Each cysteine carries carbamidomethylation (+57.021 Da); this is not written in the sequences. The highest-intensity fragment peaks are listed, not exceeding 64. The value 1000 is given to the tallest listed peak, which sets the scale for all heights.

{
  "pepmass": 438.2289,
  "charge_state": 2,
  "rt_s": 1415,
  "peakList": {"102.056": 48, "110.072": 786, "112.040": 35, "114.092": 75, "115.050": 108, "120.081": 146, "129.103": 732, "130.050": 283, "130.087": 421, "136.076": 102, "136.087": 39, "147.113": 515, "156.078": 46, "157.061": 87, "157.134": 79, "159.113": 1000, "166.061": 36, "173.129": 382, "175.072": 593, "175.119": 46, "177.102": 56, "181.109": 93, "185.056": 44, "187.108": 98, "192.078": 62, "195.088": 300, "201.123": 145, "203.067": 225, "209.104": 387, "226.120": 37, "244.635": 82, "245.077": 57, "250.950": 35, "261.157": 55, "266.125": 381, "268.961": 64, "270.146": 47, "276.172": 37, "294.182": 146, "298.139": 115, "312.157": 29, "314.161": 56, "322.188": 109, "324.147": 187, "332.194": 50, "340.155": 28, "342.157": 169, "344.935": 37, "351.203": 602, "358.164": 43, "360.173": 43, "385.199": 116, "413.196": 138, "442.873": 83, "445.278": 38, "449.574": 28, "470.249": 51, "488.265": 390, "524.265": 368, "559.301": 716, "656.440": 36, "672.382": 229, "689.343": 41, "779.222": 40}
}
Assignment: DSIAHGFK picked at isotope +1
Certainty: good
Close rivals: SVEDIANK (speculative)
Modified residues: none; Molecular formula: C39H59N11O12; Calculated mass: 873.4345 Da; Backbone bonds with an ion: 6 of 7; Measured neutral mass: 874.443 Da (M+1 peak); Residues the ladder does not order: D1-S2
Marked peaks, assuming the first: imm H 110.072, imm F 120.081, y(1)-H2O 129.103, y(1)-NH3 130.087, y(1) 147.113, SI-CO internal 173.129, a(2) 175.072, AH-CO internal 181.109, b(2)-H2O 185.056, HG internal 195.088, SI internal 201.123, b(2) 203.067, AH internal 209.104, y(4)++ 244.635, AHG internal 266.125, y(2)-H2O 276.172, y(2) 294.182, b(3)-H2O 298.139, IAH internal 322.188, HGF internal 342.157, y(3) 351.203, AHGF internal 413.196, y(4)-H2O 470.249, y(4) 488.265, y(5) 559.301, y(6) 672.382

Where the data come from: Experimental condition: material: cell pellet. Cleavage enzyme: trypsin. Instrument of acquisition: Q Exactive.